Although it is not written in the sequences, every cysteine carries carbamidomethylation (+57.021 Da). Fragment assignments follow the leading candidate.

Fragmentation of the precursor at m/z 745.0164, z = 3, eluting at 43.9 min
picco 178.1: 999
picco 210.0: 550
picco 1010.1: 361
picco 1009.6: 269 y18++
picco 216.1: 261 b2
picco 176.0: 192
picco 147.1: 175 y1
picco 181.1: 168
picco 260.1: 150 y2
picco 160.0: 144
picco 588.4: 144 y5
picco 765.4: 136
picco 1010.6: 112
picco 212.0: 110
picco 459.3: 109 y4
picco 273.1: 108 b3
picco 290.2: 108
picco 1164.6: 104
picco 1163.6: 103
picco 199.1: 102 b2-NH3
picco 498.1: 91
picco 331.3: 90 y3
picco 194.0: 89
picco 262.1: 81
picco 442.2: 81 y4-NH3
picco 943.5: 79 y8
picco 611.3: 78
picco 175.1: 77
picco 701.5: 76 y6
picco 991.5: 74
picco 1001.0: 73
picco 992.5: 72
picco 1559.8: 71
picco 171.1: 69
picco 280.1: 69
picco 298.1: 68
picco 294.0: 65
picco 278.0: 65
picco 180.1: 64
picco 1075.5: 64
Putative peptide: SQGSTEDDRQGENQIEQALK
Estimated probability: 90%
Other candidates: none close
Theoretical neutral mass: 2232.0254 Da
Bonds covered: 9 of 19
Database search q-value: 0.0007
Neutral mass: 2232.027 Da
Cleavage: one end was not made by the enzyme

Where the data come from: Proteolysis: trypsin. The data were collected using HCD fragmentation. Fragment tolerance: 0.5 m/z.